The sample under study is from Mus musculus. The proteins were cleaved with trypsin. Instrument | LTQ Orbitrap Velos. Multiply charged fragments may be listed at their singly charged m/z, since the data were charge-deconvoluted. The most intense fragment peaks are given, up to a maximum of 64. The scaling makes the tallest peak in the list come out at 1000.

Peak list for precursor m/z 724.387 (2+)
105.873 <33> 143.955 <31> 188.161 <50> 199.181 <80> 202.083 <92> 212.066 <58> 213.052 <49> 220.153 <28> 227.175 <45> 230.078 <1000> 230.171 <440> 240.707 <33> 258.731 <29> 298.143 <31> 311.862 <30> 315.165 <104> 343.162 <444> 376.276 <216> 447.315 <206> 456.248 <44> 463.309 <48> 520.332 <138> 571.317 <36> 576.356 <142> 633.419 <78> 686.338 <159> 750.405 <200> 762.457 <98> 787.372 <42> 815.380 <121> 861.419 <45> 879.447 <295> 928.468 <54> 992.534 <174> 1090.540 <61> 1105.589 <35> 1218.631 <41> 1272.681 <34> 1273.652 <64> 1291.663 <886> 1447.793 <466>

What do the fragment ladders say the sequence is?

For the precursor at m/z 724.387 in charge state 2+, the neutral mass is 1446.759 Da.

We read the y series from the C-terminus, starting from water plus a proton (19.018):
y1 376.276: +357.258 = K(+229.16)
y2 447.315: +71.039 = A
y3 576.356: +129.041 = E
y4 750.405: +174.049 = C(+71.04)
y5 879.447: +129.042 = E
y6 992.534: +113.087 = L/I
What remains between the final y ion and the whole peptide (MH+)? 455.23 = a stretch of undetermined residues

b series, read from the N-terminus, starting from a proton (1.007):
b2 230.078: +229.071 = perhaps D + N (order unknown)
b3 343.162: +113.084 = L/I
b4 456.248: +113.086 = L/I

Combined: {229.071}LLLEC[+71.0371]EAK[+229.1629]. These steps give only the mass of each gap. Read L as L or I.

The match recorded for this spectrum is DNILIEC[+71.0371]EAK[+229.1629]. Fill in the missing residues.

229.071 Da is DN, whose residues add up to 229.070.
Whole peptide: calculated 1446.759 Da, measured 1446.759.

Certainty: confident
What each peak is:
199.181: IL-CO internal
202.083: a2+
212.066: b2-H2O+
213.052: b2-NH3+
227.175: IL internal
230.078: b2+
230.171: whole tag
315.165: a3+
343.162: b3+
376.276: y1+
447.315: y2+
456.248: b4+
576.356: y3+
750.405: y4+
879.447: y5+
992.534: y6+